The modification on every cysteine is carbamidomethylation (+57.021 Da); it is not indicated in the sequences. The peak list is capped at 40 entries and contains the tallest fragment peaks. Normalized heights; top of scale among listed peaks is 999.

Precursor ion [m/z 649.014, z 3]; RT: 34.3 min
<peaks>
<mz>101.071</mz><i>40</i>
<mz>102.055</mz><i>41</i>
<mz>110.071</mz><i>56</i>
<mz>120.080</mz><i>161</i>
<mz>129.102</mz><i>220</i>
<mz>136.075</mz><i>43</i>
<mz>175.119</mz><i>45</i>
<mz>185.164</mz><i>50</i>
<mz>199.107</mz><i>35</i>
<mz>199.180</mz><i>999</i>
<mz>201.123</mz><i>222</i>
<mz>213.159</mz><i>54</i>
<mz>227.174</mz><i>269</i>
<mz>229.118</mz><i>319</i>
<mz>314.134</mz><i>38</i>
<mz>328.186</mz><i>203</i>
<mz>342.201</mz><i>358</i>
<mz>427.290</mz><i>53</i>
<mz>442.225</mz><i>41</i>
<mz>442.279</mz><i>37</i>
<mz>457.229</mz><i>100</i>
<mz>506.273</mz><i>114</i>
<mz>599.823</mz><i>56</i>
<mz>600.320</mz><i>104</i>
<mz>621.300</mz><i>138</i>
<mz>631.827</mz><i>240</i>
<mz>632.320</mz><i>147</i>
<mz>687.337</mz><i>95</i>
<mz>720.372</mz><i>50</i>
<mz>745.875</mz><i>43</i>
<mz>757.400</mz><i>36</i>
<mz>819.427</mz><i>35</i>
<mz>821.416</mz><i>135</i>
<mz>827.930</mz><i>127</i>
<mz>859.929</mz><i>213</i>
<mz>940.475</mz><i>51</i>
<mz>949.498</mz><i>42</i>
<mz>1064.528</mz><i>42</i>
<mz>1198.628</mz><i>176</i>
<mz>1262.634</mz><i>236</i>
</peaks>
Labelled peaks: imm(E) 102.055; y_1 175.119; internal IV-CO 185.164; internal PT 199.107; a_2 199.180; internal TV 201.123; internal IV 213.159; b_2 227.174; internal ID 229.118; internal PTD 314.134; internal DIV 328.186; b_3 342.201; internal PTDK 442.225; internal DIVE 457.229; y_4 506.273; y_11-CH4SO^2+ 599.823; y_5 621.300; y_11^2+ 631.827; y_12-H2O^2+ 687.337; y_6 720.372; y_13^2+ 745.875; y_7 821.416; y_15-CH4SO^2+ 827.930; y_15^2+ 859.929; y_8 949.498; y_9 1064.528; y_11 1262.634
Peptide call: LIDIVEPTDKTVDALM(+15.99)R (confidence 99%)
PTMs: oxidation on M16; Neutral mass: 1944.020 Da; Order not fixed by the main ion series: V5-E6, P7-T8, A14-M16

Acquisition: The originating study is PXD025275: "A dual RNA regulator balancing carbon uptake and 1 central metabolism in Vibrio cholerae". Derived from Vibrio cholerae O1 biovar El Tor str. N16961. Sample conditions: material: cell lysate immunoprecipitate; genotype: wild type with empty vector control; treatment: anti-FLAG pull-down; medium: LB; time: mid-log phase. For digestion, trypsin was used. The instrument was Q Exactive Plus, and the fragmentation method was HCD.